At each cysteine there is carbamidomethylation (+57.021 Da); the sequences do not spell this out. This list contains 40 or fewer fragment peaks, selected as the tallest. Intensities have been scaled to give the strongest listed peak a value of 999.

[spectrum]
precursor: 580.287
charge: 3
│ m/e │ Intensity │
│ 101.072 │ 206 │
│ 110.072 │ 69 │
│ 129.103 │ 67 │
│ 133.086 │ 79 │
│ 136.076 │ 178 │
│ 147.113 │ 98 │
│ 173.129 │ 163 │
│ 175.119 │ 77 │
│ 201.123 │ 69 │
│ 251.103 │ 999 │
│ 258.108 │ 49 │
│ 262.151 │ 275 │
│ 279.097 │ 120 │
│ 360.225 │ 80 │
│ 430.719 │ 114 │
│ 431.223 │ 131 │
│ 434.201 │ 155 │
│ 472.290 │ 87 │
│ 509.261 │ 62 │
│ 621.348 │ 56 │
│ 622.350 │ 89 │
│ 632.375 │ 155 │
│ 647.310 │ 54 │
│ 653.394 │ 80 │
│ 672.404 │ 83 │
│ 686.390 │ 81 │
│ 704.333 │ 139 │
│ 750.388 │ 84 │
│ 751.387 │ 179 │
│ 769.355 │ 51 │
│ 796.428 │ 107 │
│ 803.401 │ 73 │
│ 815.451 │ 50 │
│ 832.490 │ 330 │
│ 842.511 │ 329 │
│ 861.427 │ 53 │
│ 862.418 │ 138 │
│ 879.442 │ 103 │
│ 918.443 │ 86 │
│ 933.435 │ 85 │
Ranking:
1) ENNTVHLQVGNVGDSR - 0.90
Modifications: none; Monoisotopic mass: 1737.8394 Da; Intensity explained: 22%; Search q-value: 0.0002; Protein match: Protein phosphatase 2C, putative (Tb11.03.0390, Q387H4); Location: 116-131; Precursor neutral mass: 1737.839 Da
Annotated peaks:
| m/z | ion |
|---|---|
| 175.119 | y1+ |
| 262.151 | y2+ |
| 434.201 | y4+ |
| 647.310 | y6+ |
| 704.333 | y7+ |
| 803.401 | y8+ |
| 918.443 | b8-H2O+ |
| 509.261 | b9-H2O++ |
| 101.072 | Q immonium |
| 110.072 | H immonium |

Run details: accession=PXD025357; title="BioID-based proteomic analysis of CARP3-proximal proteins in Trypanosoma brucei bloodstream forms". Taxon: Trypanosoma brucei. Sample conditions: material: cells; time: bloodstream form. Digest: trypsin. The spectra were recorded on Q Exactive. Peaks come from MaxQuant's processed lists, in which most multiply charged fragments are given as 1+.